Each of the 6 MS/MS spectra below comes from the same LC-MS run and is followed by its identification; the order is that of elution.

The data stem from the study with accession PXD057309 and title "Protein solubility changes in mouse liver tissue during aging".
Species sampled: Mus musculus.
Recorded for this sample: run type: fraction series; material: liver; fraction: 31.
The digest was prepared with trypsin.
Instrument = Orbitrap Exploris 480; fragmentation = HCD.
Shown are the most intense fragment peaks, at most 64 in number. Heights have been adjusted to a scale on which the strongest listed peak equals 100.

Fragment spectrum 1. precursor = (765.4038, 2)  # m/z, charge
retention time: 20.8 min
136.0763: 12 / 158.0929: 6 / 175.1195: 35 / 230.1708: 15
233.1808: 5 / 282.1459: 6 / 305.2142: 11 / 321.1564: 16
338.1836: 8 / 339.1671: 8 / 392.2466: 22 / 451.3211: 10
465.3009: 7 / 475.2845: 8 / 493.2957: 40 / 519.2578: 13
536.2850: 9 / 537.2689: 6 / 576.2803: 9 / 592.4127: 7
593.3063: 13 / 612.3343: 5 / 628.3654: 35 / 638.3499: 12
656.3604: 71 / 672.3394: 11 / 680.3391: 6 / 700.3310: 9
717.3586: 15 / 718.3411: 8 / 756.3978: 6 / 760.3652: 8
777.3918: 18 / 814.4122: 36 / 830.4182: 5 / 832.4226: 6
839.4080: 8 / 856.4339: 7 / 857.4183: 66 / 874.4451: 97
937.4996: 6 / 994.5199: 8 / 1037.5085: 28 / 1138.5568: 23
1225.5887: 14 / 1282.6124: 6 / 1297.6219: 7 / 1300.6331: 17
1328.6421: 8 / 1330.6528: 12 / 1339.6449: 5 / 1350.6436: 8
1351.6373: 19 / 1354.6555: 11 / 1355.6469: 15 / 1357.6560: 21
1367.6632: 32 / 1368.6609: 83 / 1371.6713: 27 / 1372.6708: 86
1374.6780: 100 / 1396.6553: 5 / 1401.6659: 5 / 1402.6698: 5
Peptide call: [TMTpro]-STYPPSGPTYR
Confidence: 0.99
Chemical formula: C63[13C]7H105N15[15N]2O21
Precursor mass error: +5.5 ppm
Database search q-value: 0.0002
Labelled peaks:
136.0763: 12 "imm. Y" / 158.0929: 6 "y1-NH3" / 175.1195: 35 "y1" / 230.1708: 15 "unknown"
233.1808: 5 "unknown" / 282.1459: 6 "internal PPS" / 305.2142: 11 "cleaved tag" / 321.1564: 16 "y2-NH3"
338.1836: 8 "y2" / 339.1671: 8 "internal PPSG" / 392.2466: 22 "b1" / 451.3211: 10 "unknown"
465.3009: 7 "a2" / 475.2845: 8 "b2-H2O" / 493.2957: 40 "b2" / 519.2578: 13 "y9^2"
536.2850: 9 "y4" / 537.2689: 6 "internal PPSGPT" / 576.2803: 9 "y5-NH3" / 592.4127: 7 "unknown"
593.3063: 13 "y5" / 612.3343: 5 "unknown" / 628.3654: 35 "a3" / 638.3499: 12 "b3-H2O"
656.3604: 71 "b3" / 672.3394: 11 "unknown" / 680.3391: 6 "y6" / 700.3310: 9 "unknown"
717.3586: 15 "unknown" / 718.3411: 8 "unknown" / 756.3978: 6 "parent-H2O^2" / 760.3652: 8 "y7-NH3"
777.3918: 18 "y7" / 814.4122: 36 "unknown" / 830.4182: 5 "unknown" / 832.4226: 6 "unknown"
839.4080: 8 "unknown" / 856.4339: 7 "y8-H2O" / 857.4183: 66 "y8-NH3" / 874.4451: 97 "y8"
937.4996: 6 "b6" / 994.5199: 8 "b7" / 1037.5085: 28 "y9" / 1138.5568: 23 "y10"
1225.5887: 14 "unknown" / 1282.6124: 6 "unknown" / 1297.6219: 7 "unknown" / 1300.6331: 17 "unknown"
1328.6421: 8 "unknown" / 1330.6528: 12 "unknown" / 1339.6449: 5 "unknown" / 1350.6436: 8 "unknown"
1351.6373: 19 "unknown" / 1354.6555: 11 "unknown" / 1355.6469: 15 "unknown" / 1357.6560: 21 "unknown"
1367.6632: 32 "unknown" / 1368.6609: 83 "unknown" / 1371.6713: 27 "unknown" / 1372.6708: 86 "unknown"
1374.6780: 100 "unknown" / 1396.6553: 5 "unknown" / 1401.6659: 5 "unknown" / 1402.6698: 5 "unknown"

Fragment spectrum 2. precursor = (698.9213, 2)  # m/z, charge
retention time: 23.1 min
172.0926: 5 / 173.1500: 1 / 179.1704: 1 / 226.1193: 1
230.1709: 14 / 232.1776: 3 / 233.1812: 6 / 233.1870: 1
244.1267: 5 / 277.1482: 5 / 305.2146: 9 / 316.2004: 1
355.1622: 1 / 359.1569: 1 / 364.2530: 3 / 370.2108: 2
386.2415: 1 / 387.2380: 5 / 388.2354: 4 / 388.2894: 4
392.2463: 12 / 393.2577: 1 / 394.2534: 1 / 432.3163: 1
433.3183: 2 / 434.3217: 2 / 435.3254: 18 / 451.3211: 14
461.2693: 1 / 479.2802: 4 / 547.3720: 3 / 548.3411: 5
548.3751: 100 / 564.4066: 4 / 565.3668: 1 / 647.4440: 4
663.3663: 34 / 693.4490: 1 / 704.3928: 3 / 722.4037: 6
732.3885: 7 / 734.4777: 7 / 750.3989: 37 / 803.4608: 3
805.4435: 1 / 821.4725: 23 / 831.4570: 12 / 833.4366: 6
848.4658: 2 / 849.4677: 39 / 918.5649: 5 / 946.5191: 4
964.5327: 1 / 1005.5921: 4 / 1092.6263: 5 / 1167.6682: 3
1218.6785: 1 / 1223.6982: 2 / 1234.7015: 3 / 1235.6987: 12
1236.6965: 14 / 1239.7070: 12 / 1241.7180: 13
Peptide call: [TMTpro]-SSPQEIK[TMTpro]
Confidence: 0.90
Chemical formula: C49[13C]14H107N11[15N]4O19
Precursor mass error: +4.4 ppm
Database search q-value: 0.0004
Labelled peaks:
172.0926: 5 "unknown" / 173.1500: 1 "unknown" / 179.1704: 1 "unknown" / 226.1193: 1 "unknown"
230.1709: 14 "unknown" / 232.1776: 3 "unknown" / 233.1812: 6 "unknown" / 233.1870: 1 "unknown"
244.1267: 5 "unknown" / 277.1482: 5 "unknown" / 305.2146: 9 "cleaved tag" / 316.2004: 1 "unknown"
355.1622: 1 "unknown" / 359.1569: 1 "unknown" / 364.2530: 3 "a1" / 370.2108: 2 "unknown"
386.2415: 1 "unknown" / 387.2380: 5 "unknown" / 388.2354: 4 "unknown" / 388.2894: 4 "unknown"
392.2463: 12 "b1" / 393.2577: 1 "unknown" / 394.2534: 1 "unknown" / 432.3163: 1 "unknown"
433.3183: 2 "unknown" / 434.3217: 2 "unknown" / 435.3254: 18 "unknown" / 451.3211: 14 "y1"
461.2693: 1 "b2-H2O" / 479.2802: 4 "b2" / 547.3720: 3 "unknown" / 548.3411: 5 "a3"
548.3751: 100 "unknown" / 564.4066: 4 "y2" / 565.3668: 1 "unknown" / 647.4440: 4 "unknown"
663.3663: 34 "unknown" / 693.4490: 1 "y3" / 704.3928: 3 "b4" / 722.4037: 6 "unknown"
732.3885: 7 "unknown" / 734.4777: 7 "unknown" / 750.3989: 37 "unknown" / 803.4608: 3 "unknown"
805.4435: 1 "a5" / 821.4725: 23 "unknown" / 831.4570: 12 "unknown" / 833.4366: 6 "b5"
848.4658: 2 "unknown" / 849.4677: 39 "unknown" / 918.5649: 5 "y5" / 946.5191: 4 "b6"
964.5327: 1 "unknown" / 1005.5921: 4 "y6" / 1092.6263: 5 "unknown" / 1167.6682: 3 "unknown"
1218.6785: 1 "unknown" / 1223.6982: 2 "unknown" / 1234.7015: 3 "unknown" / 1235.6987: 12 "unknown"
1236.6965: 14 "unknown" / 1239.7070: 12 "unknown" / 1241.7180: 13 "unknown"

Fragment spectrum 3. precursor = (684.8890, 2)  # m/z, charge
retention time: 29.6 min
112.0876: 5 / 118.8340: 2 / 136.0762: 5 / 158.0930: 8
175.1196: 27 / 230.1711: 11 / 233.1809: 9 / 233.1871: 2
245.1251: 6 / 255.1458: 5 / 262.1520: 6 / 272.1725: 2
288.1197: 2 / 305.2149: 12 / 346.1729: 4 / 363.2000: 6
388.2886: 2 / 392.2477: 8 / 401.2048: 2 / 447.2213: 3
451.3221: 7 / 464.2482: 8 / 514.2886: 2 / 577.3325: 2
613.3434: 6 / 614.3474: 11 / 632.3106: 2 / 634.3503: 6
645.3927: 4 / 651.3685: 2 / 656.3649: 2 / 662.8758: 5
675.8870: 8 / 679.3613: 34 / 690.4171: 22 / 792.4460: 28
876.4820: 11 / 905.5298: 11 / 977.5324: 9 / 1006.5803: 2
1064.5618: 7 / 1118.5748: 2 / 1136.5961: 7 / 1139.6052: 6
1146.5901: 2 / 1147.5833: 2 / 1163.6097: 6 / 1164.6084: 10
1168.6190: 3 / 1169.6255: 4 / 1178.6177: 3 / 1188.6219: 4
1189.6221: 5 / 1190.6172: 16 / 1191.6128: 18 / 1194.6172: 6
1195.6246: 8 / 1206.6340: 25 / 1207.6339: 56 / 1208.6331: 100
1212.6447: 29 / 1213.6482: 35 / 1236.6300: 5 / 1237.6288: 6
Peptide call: [TMTpro]-STGELLTTSR
Confidence: 0.99
Chemical formula: C51[13C]7H102N14[15N]2O21
Precursor mass error: +3.9 ppm
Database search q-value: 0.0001
Labelled peaks:
112.0876: 5 "imm. R-NH3" / 118.8340: 2 "unknown" / 136.0762: 5 "unknown" / 158.0930: 8 "y1-NH3"
175.1196: 27 "y1" / 230.1711: 11 "unknown" / 233.1809: 9 "unknown" / 233.1871: 2 "unknown"
245.1251: 6 "y2-NH3" / 255.1458: 5 "unknown" / 262.1520: 6 "y2" / 272.1725: 2 "unknown"
288.1197: 2 "internal TGE" / 305.2149: 12 "cleaved tag" / 346.1729: 4 "y3-NH3" / 363.2000: 6 "y3"
388.2886: 2 "unknown" / 392.2477: 8 "b1" / 401.2048: 2 "internal TGEL" / 447.2213: 3 "y4-NH3"
451.3221: 7 "unknown" / 464.2482: 8 "y4" / 514.2886: 2 "unknown" / 577.3325: 2 "y5"
613.3434: 6 "unknown" / 614.3474: 11 "unknown" / 632.3106: 2 "unknown" / 634.3503: 6 "unknown"
645.3927: 4 "unknown" / 651.3685: 2 "a4" / 656.3649: 2 "unknown" / 662.8758: 5 "unknown"
675.8870: 8 "parent-H2O^2" / 679.3613: 34 "b4" / 690.4171: 22 "y6" / 792.4460: 28 "b5"
876.4820: 11 "y8" / 905.5298: 11 "b6" / 977.5324: 9 "y9" / 1006.5803: 2 "b7"
1064.5618: 7 "unknown" / 1118.5748: 2 "unknown" / 1136.5961: 7 "unknown" / 1139.6052: 6 "unknown"
1146.5901: 2 "unknown" / 1147.5833: 2 "unknown" / 1163.6097: 6 "unknown" / 1164.6084: 10 "unknown"
1168.6190: 3 "unknown" / 1169.6255: 4 "unknown" / 1178.6177: 3 "unknown" / 1188.6219: 4 "unknown"
1189.6221: 5 "unknown" / 1190.6172: 16 "unknown" / 1191.6128: 18 "unknown" / 1194.6172: 6 "unknown"
1195.6246: 8 "unknown" / 1206.6340: 25 "unknown" / 1207.6339: 56 "unknown" / 1208.6331: 100 "unknown"
1212.6447: 29 "unknown" / 1213.6482: 35 "unknown" / 1236.6300: 5 "unknown" / 1237.6288: 6 "unknown"

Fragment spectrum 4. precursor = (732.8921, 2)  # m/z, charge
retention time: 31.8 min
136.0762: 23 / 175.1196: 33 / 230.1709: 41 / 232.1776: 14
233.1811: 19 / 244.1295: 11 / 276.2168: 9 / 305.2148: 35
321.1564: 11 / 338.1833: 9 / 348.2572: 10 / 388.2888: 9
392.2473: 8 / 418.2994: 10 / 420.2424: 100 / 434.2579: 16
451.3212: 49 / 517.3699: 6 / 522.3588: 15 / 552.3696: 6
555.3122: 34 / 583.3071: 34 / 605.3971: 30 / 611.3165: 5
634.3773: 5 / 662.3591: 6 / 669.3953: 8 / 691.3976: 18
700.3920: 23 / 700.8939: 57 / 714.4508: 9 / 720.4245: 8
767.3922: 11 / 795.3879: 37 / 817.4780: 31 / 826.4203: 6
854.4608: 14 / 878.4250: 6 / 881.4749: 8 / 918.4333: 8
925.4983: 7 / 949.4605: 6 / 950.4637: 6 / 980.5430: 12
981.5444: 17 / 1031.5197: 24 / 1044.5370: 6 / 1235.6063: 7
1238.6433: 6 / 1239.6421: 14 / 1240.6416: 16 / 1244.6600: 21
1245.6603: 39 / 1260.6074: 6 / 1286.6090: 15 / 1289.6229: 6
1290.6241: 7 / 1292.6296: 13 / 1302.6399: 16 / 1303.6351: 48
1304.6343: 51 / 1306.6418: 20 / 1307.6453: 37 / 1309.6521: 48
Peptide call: [TMTpro]-EISGYATTYR
Confidence: 0.90
Chemical formula: C59[13C]7H102N14[15N]2O21
Precursor mass error: +7.9 ppm
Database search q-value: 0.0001
Labelled peaks:
136.0762: 23 "imm. Y" / 175.1196: 33 "y1" / 230.1709: 41 "unknown" / 232.1776: 14 "unknown"
233.1811: 19 "unknown" / 244.1295: 11 "unknown" / 276.2168: 9 "unknown" / 305.2148: 35 "cleaved tag"
321.1564: 11 "y2-NH3" / 338.1833: 9 "y2" / 348.2572: 10 "unknown" / 388.2888: 9 "unknown"
392.2473: 8 "unknown" / 418.2994: 10 "unknown" / 420.2424: 100 "unknown" / 434.2579: 16 "b1"
451.3212: 49 "unknown" / 517.3699: 6 "unknown" / 522.3588: 15 "unknown" / 552.3696: 6 "unknown"
555.3122: 34 "unknown" / 583.3071: 34 "unknown" / 605.3971: 30 "unknown" / 611.3165: 5 "y5"
634.3773: 5 "b3" / 662.3591: 6 "unknown" / 669.3953: 8 "unknown" / 691.3976: 18 "b4"
700.3920: 23 "unknown" / 700.8939: 57 "unknown" / 714.4508: 9 "unknown" / 720.4245: 8 "unknown"
767.3922: 11 "unknown" / 795.3879: 37 "unknown" / 817.4780: 31 "unknown" / 826.4203: 6 "unknown"
854.4608: 14 "b5" / 878.4250: 6 "unknown" / 881.4749: 8 "unknown" / 918.4333: 8 "y8"
925.4983: 7 "b6" / 949.4605: 6 "unknown" / 950.4637: 6 "unknown" / 980.5430: 12 "unknown"
981.5444: 17 "unknown" / 1031.5197: 24 "y9" / 1044.5370: 6 "unknown" / 1235.6063: 7 "unknown"
1238.6433: 6 "unknown" / 1239.6421: 14 "unknown" / 1240.6416: 16 "unknown" / 1244.6600: 21 "unknown"
1245.6603: 39 "unknown" / 1260.6074: 6 "unknown" / 1286.6090: 15 "unknown" / 1289.6229: 6 "unknown"
1290.6241: 7 "unknown" / 1292.6296: 13 "unknown" / 1302.6399: 16 "unknown" / 1303.6351: 48 "unknown"
1304.6343: 51 "unknown" / 1306.6418: 20 "unknown" / 1307.6453: 37 "unknown" / 1309.6521: 48 "unknown"
Looks chimeric with: [TMTpro]-DYPDM[Oxidation]AK[TMTpro]/2 at m/z 732.39, with y1 451.3212, y2 522.3588, b2 583.3071, y3 669.3953, b4 795.3879, y5 881.4749, y6 1044.5370

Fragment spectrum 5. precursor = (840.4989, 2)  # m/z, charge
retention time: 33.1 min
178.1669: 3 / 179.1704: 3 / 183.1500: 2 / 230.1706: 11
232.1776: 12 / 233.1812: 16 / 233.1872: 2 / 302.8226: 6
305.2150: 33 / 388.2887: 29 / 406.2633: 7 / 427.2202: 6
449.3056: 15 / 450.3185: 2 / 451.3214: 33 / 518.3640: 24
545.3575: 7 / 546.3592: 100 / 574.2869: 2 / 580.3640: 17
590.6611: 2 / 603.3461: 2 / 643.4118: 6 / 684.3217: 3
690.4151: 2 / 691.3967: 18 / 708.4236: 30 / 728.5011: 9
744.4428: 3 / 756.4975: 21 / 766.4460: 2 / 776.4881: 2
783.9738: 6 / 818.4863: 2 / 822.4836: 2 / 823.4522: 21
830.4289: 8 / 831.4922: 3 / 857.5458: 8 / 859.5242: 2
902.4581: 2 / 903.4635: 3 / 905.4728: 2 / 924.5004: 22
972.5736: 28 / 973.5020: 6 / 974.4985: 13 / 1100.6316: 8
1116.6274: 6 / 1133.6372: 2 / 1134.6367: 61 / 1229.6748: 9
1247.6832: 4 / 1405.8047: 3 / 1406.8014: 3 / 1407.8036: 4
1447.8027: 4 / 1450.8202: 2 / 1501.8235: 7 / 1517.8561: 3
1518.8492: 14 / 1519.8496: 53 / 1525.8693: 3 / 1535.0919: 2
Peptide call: [Acetyl]-AK[TMTpro]PLTDQEK[TMTpro]
Confidence: 0.99
Chemical formula: C62[13C]14H128N14[15N]4O23
Precursor mass error: +4.9 ppm
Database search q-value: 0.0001
Labelled peaks:
178.1669: 3 "unknown" / 179.1704: 3 "unknown" / 183.1500: 2 "unknown" / 230.1706: 11 "unknown"
232.1776: 12 "unknown" / 233.1812: 16 "unknown" / 233.1872: 2 "unknown" / 302.8226: 6 "unknown"
305.2150: 33 "cleaved tag" / 388.2887: 29 "unknown" / 406.2633: 7 "unknown" / 427.2202: 6 "internal PLTD"
449.3056: 15 "unknown" / 450.3185: 2 "unknown" / 451.3214: 33 "y1" / 518.3640: 24 "a2"
545.3575: 7 "unknown" / 546.3592: 100 "b2" / 574.2869: 2 "unknown" / 580.3640: 17 "y2"
590.6611: 2 "unknown" / 603.3461: 2 "unknown" / 643.4118: 6 "b3" / 684.3217: 3 "internal PLTDQE"
690.4151: 2 "y3-H2O" / 691.3967: 18 "y3-NH3" / 708.4236: 30 "y3" / 728.5011: 9 "a4"
744.4428: 3 "unknown" / 756.4975: 21 "b4" / 766.4460: 2 "unknown" / 776.4881: 2 "unknown"
783.9738: 6 "y8^2" / 818.4863: 2 "unknown" / 822.4836: 2 "unknown" / 823.4522: 21 "y4"
830.4289: 8 "unknown" / 831.4922: 3 "parent-H2O^2" / 857.5458: 8 "b5" / 859.5242: 2 "unknown"
902.4581: 2 "unknown" / 903.4635: 3 "unknown" / 905.4728: 2 "unknown" / 924.5004: 22 "y5"
972.5736: 28 "b6" / 973.5020: 6 "unknown" / 974.4985: 13 "unknown" / 1100.6316: 8 "b7"
1116.6274: 6 "y7-H2O" / 1133.6372: 2 "unknown" / 1134.6367: 61 "y7" / 1229.6748: 9 "b8"
1247.6832: 4 "unknown" / 1405.8047: 3 "unknown" / 1406.8014: 3 "unknown" / 1407.8036: 4 "unknown"
1447.8027: 4 "unknown" / 1450.8202: 2 "unknown" / 1501.8235: 7 "unknown" / 1517.8561: 3 "unknown"
1518.8492: 14 "unknown" / 1519.8496: 53 "unknown" / 1525.8693: 3 "unknown" / 1535.0919: 2 "unknown"

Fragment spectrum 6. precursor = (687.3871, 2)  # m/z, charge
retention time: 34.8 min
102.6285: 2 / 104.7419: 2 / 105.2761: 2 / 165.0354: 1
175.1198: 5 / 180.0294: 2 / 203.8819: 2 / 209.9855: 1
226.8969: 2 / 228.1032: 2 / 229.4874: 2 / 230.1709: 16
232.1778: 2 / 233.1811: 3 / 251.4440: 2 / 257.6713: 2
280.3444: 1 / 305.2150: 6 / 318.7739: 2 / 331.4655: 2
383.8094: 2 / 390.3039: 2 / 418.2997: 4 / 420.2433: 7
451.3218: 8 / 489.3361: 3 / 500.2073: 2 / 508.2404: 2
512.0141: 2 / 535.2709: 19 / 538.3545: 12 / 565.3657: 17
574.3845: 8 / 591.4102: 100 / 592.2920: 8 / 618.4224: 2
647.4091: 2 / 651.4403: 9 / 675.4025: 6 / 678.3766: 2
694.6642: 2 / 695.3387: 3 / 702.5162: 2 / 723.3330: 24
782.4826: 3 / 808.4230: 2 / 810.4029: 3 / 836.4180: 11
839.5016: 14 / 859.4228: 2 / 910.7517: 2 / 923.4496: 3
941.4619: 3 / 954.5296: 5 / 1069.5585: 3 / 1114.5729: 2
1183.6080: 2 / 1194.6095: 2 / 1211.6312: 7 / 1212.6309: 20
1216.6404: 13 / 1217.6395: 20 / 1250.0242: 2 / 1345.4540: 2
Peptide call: [TMTpro]-DDGMLSK[TMTpro]
Confidence: 0.99
Chemical formula: C46[13C]14H102N10[15N]4O19S
Precursor mass error: +5.7 ppm
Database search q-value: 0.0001
Labelled peaks:
102.6285: 2 "unknown" / 104.7419: 2 "unknown" / 105.2761: 2 "unknown" / 165.0354: 1 "unknown"
175.1198: 5 "unknown" / 180.0294: 2 "unknown" / 203.8819: 2 "unknown" / 209.9855: 1 "unknown"
226.8969: 2 "unknown" / 228.1032: 2 "unknown" / 229.4874: 2 "unknown" / 230.1709: 16 "unknown"
232.1778: 2 "unknown" / 233.1811: 3 "unknown" / 251.4440: 2 "unknown" / 257.6713: 2 "unknown"
280.3444: 1 "unknown" / 305.2150: 6 "cleaved tag" / 318.7739: 2 "unknown" / 331.4655: 2 "unknown"
383.8094: 2 "unknown" / 390.3039: 2 "unknown" / 418.2997: 4 "unknown" / 420.2433: 7 "b1"
451.3218: 8 "y1" / 489.3361: 3 "unknown" / 500.2073: 2 "unknown" / 508.2404: 2 "unknown"
512.0141: 2 "unknown" / 535.2709: 19 "b2" / 538.3545: 12 "y2" / 565.3657: 17 "unknown"
574.3845: 8 "unknown" / 591.4102: 100 "unknown" / 592.2920: 8 "b3" / 618.4224: 2 "unknown"
647.4091: 2 "unknown" / 651.4403: 9 "y3" / 675.4025: 6 "unknown" / 678.3766: 2 "parent-H2O^2"
694.6642: 2 "unknown" / 695.3387: 3 "a4" / 702.5162: 2 "unknown" / 723.3330: 24 "b4"
782.4826: 3 "y4" / 808.4230: 2 "a5" / 810.4029: 3 "unknown" / 836.4180: 11 "b5"
839.5016: 14 "y5" / 859.4228: 2 "unknown" / 910.7517: 2 "unknown" / 923.4496: 3 "b6"
941.4619: 3 "unknown" / 954.5296: 5 "y6" / 1069.5585: 3 "unknown" / 1114.5729: 2 "unknown"
1183.6080: 2 "unknown" / 1194.6095: 2 "unknown" / 1211.6312: 7 "unknown" / 1212.6309: 20 "unknown"
1216.6404: 13 "unknown" / 1217.6395: 20 "unknown" / 1250.0242: 2 "unknown" / 1345.4540: 2 "unknown"